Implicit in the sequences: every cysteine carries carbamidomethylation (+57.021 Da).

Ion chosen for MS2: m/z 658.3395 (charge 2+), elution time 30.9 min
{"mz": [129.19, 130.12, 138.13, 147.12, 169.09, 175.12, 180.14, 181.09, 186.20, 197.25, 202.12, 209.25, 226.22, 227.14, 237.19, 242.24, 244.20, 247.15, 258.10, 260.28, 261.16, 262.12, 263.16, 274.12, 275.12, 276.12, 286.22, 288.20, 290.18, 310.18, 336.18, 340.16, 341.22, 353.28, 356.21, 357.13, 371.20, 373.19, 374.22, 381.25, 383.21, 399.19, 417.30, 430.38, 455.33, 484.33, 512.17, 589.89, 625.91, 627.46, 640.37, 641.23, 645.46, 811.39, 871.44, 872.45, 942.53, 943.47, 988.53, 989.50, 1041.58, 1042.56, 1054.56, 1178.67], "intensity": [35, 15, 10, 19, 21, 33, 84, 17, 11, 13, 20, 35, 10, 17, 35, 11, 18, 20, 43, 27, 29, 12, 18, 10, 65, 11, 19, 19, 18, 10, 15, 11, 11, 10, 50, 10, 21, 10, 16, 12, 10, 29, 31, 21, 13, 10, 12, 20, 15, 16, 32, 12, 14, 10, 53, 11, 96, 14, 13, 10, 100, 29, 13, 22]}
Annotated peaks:
- y1, 175.12
- a2, 247.15
- b2, 275.12
- y2, 288.20
- b3-H2O, 356.21
- b3-H2O M+1, 357.13
- b3, 374.22
- y3, 417.30
- y10++, 589.89
- y5, 645.46
- y7, 871.44
- y7 M+1, 872.45
- y8, 942.53
- y8 M+1, 943.47
- y9, 1041.58
- y9 M+1, 1042.56
- y10, 1178.67
Proposed peptide: HHVAPELDELR (0.99)
Precursor mass error: -2.7 ppm
Cleavages seen: 8 of 10

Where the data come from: Species of origin: Homo sapiens. The peptides come from proteins digested with trypsin. Fragment spectra were generated by HCD and measured on Q Exactive HF. Low-resolution MS/MS; allow 0.5 m/z on fragment masses.